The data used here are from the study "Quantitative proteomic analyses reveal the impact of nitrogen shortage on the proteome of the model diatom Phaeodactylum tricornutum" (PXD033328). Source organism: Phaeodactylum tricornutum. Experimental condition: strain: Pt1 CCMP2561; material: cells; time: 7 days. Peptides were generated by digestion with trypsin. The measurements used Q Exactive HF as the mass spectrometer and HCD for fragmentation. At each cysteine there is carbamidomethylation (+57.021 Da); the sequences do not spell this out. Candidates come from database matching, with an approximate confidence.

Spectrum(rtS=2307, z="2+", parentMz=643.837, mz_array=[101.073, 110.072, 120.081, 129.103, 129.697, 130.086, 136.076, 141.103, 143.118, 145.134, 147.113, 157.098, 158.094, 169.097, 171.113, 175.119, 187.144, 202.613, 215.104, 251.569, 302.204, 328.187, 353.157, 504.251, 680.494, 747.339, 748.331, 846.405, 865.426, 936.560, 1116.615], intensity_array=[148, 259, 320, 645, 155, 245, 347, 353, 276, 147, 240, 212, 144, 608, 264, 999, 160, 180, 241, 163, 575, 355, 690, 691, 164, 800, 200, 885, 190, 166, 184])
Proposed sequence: VDLIVGADGANSR
Confidence: very high, 99%
Other candidates: none close
Bond coverage: 6 of 12 | Source protein: Geranylgeranyl diphosphate reductase, chloroplastic (PTTT1_LOCUS1495, A0A8J9T4A5) | Position in protein: 91-103 | Observed mass: 1285.659 Da | Order taken from the database: V1-D2, G6-D8, G9-S12
Explained peaks: 158.094 = y1-NH3 | 175.119 = y1 | 215.104 = b2 | 328.187 = b3 | 504.251 = y5 | 747.339 = y8 | 846.405 = y9